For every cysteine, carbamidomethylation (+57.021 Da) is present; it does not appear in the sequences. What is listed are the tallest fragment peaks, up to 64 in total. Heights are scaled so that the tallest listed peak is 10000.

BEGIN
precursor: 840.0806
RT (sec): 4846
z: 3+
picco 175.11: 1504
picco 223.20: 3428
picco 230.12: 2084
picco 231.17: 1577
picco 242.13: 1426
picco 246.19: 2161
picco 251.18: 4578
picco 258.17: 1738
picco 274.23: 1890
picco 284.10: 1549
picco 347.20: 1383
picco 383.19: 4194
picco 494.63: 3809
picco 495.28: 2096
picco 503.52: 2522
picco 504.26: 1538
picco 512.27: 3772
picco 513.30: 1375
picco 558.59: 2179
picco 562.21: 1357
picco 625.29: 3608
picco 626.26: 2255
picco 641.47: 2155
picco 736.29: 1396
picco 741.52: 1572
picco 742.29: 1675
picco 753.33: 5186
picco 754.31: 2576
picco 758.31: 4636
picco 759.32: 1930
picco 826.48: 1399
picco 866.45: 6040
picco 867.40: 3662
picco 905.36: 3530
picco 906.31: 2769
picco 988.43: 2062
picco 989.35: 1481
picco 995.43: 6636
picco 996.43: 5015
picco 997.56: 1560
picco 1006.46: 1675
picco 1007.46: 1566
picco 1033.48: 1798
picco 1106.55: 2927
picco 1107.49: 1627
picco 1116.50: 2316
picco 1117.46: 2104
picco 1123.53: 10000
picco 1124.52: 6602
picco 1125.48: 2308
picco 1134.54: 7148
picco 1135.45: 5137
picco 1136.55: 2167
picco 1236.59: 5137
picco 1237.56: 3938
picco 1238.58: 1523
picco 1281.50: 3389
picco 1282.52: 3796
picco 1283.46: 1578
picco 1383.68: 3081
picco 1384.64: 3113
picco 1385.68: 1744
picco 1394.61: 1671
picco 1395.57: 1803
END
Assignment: HLNYTEFTQ[Deamidated]FLQELQLEHAR
Conf.: 0.45
Other possibilities: HLNYTEFTQFLQELQLEHAR isolated at M+1 (prob. 0.15); HLNYTEFTQFLQ[Deamidated]ELQLEHAR (prob. 0.15); HLN[Deamidated]YTEFTQFLQELQLEHAR (prob. 0.10)
Organism: Homo sapiens; Neutral mass: 2517.220 Da
Ions assigned (best match): 175.11 y1; 223.20 a2; 246.19 y2; 251.18 b2; 347.20 b3-H2O; 383.19 y3; 512.27 y4; 513.30 y4 isotope; 562.21 y9(2+); 625.29 y5; 736.29 y6-NH3; 753.33 y6; 754.31 y6 isotope; 758.31 b6; 759.32 b6 isotope; 866.45 y7; 867.40 y7 isotope; 905.36 b7; 988.43 b8-H2O; 995.43 y8; 996.43 y8 isotope; 1006.46 b8; 1106.55 y9-NH3; 1123.53 y9; 1124.52 y9 isotope; 1134.54 y18(2+); 1236.59 y10; 1237.56 y10 isotope; 1282.52 b10; 1283.46 b10 isotope; 1383.68 y11; 1384.64 y11 isotope; 1395.57 b11

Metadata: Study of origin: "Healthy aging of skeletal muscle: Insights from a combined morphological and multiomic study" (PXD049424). Material from Homo sapiens was analysed. Experimental condition: material: skeletal muscle biopsy; clinical group: healthy (no neuromuscular disorder); extract: whole tissue protein lysate, tryptic digest. Cleavage enzyme: trypsin. Measured on Orbitrap Fusion Lumos (HCD). Fragment masses are of low resolution, good to about 0.5 m/z.